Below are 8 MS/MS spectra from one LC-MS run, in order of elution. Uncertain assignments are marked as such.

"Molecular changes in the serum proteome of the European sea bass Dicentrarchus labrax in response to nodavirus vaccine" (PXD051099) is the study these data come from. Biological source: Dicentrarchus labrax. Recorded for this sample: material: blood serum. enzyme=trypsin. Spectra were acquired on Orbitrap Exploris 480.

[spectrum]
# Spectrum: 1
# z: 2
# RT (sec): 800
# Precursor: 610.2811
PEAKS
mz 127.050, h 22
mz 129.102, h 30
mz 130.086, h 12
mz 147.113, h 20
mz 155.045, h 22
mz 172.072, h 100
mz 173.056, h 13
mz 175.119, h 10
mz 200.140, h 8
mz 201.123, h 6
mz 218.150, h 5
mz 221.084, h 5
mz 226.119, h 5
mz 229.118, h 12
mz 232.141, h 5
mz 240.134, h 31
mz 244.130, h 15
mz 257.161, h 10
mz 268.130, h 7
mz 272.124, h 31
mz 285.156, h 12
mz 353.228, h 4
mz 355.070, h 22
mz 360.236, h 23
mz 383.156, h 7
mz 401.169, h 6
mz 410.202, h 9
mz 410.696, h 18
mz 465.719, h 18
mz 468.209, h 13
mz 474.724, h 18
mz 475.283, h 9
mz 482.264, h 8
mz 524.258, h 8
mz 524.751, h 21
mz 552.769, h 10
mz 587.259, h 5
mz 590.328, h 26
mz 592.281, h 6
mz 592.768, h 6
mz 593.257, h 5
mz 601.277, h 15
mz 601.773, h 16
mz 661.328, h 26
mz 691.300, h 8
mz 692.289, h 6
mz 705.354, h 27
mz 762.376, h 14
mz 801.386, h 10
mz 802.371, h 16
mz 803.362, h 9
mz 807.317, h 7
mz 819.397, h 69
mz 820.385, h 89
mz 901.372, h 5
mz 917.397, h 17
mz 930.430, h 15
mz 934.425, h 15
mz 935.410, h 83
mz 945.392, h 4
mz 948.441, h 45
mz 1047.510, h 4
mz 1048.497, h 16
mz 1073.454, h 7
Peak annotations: 147.113: y1 +K, 218.150: y2 +A, 590.328: y5 +DRT, 705.354: y6 +D, 820.385: y7 +N(deam), 410.696: y7 2+, 935.410: y8 +D, 468.209: y8 2+, 1048.497: y9 +I, 524.751: y9 2+, 172.072: b2 +GN, 285.156: b3 +I, 901.372: b8, 1073.454: b10 +TA, 129.102: y1-H2O, 130.086: y1-NH3, 200.140: y2-H2O, 201.123: y2-NH3, 802.371: y7-H2O, 803.362: y7-NH3, 917.397: y8-H2O, 155.045: b2-NH3, 268.130: b3-NH3, 383.156: b4-NH3, 257.161: a3, 601.277: precursor-H2O 2+, 601.773: precursor-NH3 2+, 229.118: internal ID
Rank 1: GNIDN(deam)DDRTAK - possible, 60%

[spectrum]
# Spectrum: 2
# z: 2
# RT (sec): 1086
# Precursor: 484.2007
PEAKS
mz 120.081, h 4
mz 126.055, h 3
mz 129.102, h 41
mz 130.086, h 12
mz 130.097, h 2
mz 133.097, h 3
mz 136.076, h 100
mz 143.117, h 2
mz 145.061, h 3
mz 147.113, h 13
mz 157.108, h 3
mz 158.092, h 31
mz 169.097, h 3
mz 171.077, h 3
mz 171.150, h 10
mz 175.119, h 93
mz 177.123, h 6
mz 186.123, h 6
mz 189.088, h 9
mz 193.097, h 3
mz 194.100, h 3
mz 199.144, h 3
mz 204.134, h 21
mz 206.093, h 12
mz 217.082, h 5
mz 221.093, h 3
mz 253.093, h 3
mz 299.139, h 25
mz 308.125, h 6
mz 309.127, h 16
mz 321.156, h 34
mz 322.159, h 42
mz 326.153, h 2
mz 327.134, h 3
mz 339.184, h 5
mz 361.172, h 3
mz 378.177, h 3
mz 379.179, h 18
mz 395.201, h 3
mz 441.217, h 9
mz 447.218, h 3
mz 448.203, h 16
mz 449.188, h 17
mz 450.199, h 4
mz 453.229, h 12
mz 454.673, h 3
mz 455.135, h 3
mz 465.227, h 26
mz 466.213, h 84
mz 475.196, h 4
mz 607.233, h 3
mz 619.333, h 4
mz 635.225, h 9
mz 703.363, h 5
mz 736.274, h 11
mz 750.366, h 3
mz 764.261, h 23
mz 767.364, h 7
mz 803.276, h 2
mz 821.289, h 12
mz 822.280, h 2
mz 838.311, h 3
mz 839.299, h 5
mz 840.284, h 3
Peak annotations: 147.113: y1 +K, 204.134: y2 +G, 635.225: b5, 764.261: b6 +E, 821.289: b7 +G, 129.102: y1-H2O, 130.086: y1-NH3, 186.123: y2-H2O, 455.135: b4-NH3, 803.276: b7-H2O, 607.233: a5, 736.274: a6, 475.196: precursor-H2O 2+, 136.076: imm(Y)
Rank 1: C(pyrocam)DRGYEGK - unlikely, 35%

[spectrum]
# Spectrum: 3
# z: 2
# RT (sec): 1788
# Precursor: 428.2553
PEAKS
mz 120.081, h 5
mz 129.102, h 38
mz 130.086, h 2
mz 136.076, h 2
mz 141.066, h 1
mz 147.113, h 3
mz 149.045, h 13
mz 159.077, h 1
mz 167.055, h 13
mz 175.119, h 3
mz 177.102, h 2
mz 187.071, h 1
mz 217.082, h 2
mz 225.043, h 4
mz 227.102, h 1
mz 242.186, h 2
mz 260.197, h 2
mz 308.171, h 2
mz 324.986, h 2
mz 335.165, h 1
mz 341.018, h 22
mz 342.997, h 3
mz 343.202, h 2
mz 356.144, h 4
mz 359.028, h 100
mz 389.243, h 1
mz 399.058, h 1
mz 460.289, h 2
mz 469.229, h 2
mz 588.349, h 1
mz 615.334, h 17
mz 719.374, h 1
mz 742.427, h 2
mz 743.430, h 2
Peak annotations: 175.119: y1 +R, 389.243: y3 +LT, 460.289: y4 +A, 588.349: y5 +Q, 343.202: y6 2+ +P, 742.427: y7 +G
Rank 1: IGPQALTR - probable, 90%
Explained intensity: 4%
Backbone bonds with an ion: 6 of 7
Specificity: one end was not made by the enzyme
Residues whose order the peaks leave open: L6-T7

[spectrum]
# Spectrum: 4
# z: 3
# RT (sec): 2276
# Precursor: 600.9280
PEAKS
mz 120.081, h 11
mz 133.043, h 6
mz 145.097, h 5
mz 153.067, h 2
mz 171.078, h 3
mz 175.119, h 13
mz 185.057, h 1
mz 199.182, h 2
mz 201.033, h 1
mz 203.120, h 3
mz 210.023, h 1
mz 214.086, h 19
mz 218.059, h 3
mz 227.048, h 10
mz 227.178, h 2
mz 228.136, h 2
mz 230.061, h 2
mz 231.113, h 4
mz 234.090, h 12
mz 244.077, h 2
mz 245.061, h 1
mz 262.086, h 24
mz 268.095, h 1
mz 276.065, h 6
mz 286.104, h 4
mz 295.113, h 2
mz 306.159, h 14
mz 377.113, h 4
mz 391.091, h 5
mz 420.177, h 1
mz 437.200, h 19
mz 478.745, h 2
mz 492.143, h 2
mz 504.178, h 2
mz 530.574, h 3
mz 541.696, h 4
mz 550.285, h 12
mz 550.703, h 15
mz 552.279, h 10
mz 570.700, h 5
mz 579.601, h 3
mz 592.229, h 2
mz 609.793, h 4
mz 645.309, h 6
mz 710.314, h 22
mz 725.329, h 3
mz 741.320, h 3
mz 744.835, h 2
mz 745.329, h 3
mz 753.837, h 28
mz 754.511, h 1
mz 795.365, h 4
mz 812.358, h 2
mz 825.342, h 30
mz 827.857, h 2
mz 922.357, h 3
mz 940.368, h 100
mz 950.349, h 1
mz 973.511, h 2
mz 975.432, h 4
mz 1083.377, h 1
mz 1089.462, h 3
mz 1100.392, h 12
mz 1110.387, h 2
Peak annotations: 175.119: y1 +R, 478.745: y9 2+, 552.279: y10 2+ +F, 609.793: y11 2+ +D, 645.309: y12 2+ +A, 725.329: y13 2+ +C(cam), 753.837: y14 2+ +G, 295.113: b2 +FM(ox), 744.835: y14-H2O 2+, 745.329: y14-NH3 2+, 231.113: b2-CH4SO, 120.081: imm(F), 133.043: imm(C(cam))
Rank 1: FM(ox)GC(cam)ADFGHGGGYRPR - probable, 90%
Explained intensity: 19%
Backbone bonds with an ion: 7 of 15
Specificity: one end was not made by the enzyme
Residues whose order the peaks leave open: F1-M2, G8-P15

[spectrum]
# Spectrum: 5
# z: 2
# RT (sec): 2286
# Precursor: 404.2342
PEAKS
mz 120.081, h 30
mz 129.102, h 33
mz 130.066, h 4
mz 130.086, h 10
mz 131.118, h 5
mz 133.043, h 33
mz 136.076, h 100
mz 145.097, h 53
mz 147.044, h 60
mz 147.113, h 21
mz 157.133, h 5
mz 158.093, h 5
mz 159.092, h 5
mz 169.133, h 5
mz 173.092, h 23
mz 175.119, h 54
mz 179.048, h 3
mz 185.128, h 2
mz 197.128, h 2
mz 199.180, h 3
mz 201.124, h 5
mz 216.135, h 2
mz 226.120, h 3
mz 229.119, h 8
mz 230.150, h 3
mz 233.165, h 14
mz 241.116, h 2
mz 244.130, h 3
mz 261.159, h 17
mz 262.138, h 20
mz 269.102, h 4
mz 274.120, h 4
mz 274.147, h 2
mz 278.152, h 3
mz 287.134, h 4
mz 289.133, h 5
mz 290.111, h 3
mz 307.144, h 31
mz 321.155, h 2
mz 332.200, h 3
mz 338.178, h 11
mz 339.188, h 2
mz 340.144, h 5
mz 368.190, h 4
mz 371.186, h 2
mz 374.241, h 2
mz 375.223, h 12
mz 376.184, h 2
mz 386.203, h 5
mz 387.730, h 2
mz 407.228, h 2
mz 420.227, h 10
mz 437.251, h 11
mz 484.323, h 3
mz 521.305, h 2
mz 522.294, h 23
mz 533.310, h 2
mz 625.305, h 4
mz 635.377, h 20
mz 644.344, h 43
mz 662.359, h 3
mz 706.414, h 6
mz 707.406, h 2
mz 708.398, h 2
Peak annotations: 147.113: y1 +K, 262.138: y2 +N(deam), 375.223: y3 +I, 522.294: y4 +F, 635.377: y5 +I, 706.414: y6 +A, 173.092: b2 +TA, 129.102: y1-H2O, 130.086: y1-NH3, 244.130: y2-H2O, 145.097: a2, 374.241: internal IFI, 376.184: internal FIN(deam), 120.081: imm(F)
Rank 1: TAIFIN(deam)K - confident, 98%
Explained intensity: 33%
Backbone bonds with an ion: 6 of 6
Residues whose order the peaks leave open: none

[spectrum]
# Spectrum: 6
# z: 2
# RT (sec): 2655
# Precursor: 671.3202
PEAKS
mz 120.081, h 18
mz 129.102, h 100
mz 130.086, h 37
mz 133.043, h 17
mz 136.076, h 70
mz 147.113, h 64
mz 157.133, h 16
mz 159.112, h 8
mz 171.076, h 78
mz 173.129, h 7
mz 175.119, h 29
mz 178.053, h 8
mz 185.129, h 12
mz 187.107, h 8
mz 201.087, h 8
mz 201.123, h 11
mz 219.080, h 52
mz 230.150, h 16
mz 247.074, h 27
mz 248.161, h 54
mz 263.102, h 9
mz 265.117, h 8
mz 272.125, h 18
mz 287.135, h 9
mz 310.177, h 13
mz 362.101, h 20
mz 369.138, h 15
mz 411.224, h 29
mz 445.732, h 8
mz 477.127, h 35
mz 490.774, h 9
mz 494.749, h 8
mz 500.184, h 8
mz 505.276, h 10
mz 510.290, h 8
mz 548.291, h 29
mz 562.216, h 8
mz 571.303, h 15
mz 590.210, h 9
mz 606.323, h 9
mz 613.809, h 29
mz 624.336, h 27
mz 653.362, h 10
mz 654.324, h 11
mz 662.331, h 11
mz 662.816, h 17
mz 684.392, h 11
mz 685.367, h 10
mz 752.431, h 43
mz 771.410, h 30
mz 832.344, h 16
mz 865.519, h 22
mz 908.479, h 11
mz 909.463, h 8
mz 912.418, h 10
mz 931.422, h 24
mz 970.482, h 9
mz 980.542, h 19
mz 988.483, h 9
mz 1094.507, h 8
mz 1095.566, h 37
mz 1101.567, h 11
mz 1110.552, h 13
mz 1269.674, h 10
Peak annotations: 147.113: y1 +K, 248.161: y2 +T, 411.224: y3 +Y, 510.290: y4 +V, 624.336: y5 +N, 752.431: y6 +K, 865.519: y7 +I, 980.542: y8 +D, 490.774: y8 2+, 1095.566: y9 +D, 548.291: y9 2+, 613.809: y10 2+ +M, 247.074: b2 +N(deam)M, 362.101: b3 +D, 477.127: b4 +D, 590.210: b5 +I, 832.344: b7 +KN, 931.422: b8 +V, 129.102: y1-H2O, 130.086: y1-NH3, 230.150: y2-H2O, 606.323: y5-H2O, 219.080: a2, 562.216: a5, 662.816: precursor-NH3 2+, 265.117: internal YT, 505.276: internal KNVY, 136.076: imm(Y)
Rank 1: N(deam)MDDIKNVYTK - confident, 99%
Explained intensity: 62%
Backbone bonds with an ion: 10 of 10
Residues whose order the peaks leave open: none

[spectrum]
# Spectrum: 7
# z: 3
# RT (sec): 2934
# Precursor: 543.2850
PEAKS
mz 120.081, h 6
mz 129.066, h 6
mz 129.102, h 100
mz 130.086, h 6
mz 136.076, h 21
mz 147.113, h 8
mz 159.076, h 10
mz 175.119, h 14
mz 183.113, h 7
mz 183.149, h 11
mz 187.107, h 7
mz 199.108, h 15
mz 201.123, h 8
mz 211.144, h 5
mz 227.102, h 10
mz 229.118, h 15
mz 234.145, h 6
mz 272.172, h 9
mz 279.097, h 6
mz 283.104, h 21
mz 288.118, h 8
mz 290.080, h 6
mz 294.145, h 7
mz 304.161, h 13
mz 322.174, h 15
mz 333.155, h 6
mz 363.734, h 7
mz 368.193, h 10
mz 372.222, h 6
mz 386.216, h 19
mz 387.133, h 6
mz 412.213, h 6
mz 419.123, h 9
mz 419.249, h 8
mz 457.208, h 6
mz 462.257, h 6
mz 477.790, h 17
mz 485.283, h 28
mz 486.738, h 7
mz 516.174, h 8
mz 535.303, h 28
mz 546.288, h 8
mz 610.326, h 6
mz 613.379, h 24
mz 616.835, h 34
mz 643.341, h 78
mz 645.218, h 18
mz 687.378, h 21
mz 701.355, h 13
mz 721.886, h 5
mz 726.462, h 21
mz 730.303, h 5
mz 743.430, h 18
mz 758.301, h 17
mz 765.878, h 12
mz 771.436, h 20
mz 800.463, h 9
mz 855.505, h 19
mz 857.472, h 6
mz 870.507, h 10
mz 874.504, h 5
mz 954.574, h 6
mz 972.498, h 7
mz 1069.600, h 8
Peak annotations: 175.119: y1 +R, 272.172: y2 +P, 386.216: y3 +N, 485.283: y4 +V, 613.379: y5 +K, 726.462: y6 +L, 363.734: y6 2+, 855.505: y7 +E, 954.574: y8 +V, 477.790: y8 2+, 1069.600: y9 +D, 535.303: y9 2+, 616.835: y10 2+ +Y, 721.886: y12 2+ +N(-nh3)I, 283.104: b3 +GQN(-nh3), 419.249: y7-H2O 2+, 136.076: imm(Y)
Rank 1: GQN(-nh3)IYDVELKVNPR - likely, 70%

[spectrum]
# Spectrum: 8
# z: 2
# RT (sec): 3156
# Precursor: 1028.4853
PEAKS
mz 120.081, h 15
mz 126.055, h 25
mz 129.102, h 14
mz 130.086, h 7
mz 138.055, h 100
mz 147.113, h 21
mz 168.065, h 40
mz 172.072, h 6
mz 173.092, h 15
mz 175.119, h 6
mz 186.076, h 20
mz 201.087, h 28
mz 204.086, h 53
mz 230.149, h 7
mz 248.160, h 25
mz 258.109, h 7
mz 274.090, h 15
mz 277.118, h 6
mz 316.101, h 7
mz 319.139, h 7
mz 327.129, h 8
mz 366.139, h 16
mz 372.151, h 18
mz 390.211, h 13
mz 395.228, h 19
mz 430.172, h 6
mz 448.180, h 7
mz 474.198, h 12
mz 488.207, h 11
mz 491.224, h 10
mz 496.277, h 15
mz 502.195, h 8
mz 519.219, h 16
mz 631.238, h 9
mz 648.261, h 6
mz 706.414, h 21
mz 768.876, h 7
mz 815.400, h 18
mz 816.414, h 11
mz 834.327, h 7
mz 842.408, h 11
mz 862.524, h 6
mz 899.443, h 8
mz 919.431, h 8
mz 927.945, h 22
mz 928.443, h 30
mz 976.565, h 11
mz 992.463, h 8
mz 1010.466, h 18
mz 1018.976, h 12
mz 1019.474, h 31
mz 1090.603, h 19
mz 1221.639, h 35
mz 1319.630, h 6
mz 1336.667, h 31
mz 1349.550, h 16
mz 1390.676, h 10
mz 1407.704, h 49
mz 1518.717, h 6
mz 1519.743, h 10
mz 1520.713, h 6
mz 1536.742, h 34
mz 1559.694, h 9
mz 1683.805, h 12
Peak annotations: 147.113: y1 +K, 248.160: y2 +T, 395.228: y3 +F, 496.277: y4 +T, 706.414: y6 +PL, 976.565: y8 +NR, 1090.603: y9 +N, 1221.639: y10 +M, 1336.667: y11 +D, 1407.704: y12 +A, 1536.742: y13 +E, 768.876: y13 2+, 1683.805: y14 +F, 842.408: y14 2+, 927.945: y16 2+ +GN, 992.463: y17 2+ +E, 201.087: b2 +AE, 258.109: b3 +G, 372.151: b4 +N, 519.219: b5 +F, 648.261: b6 +E, 834.327: b8 +AD, 1349.550: b12, 1559.694: b14 +PL, 129.102: y1-H2O, 130.086: y1-NH3, 230.149: y2-H2O, 1319.630: y11-NH3, 1390.676: y12-NH3, 919.431: y16-NH3 2+, 502.195: b5-NH3, 631.238: b6-NH3, 173.092: a2, 491.224: a5, 1018.976: precursor-H2O 2+, 1019.474: precursor-NH3 2+, 172.072: internal GN, 277.118: internal FE, 319.139: internal GNF, 448.180: internal EGNF, 120.081: imm(F), 928.443: y16 2+ iso1
Rank 1: AEGNFEADMNNRPLTFTK with an M+1 precursor - confident, 99%
Explained intensity: 61%
Backbone bonds with an ion: 15 of 17
Residues whose order the peaks leave open: N11-R12, P13-L14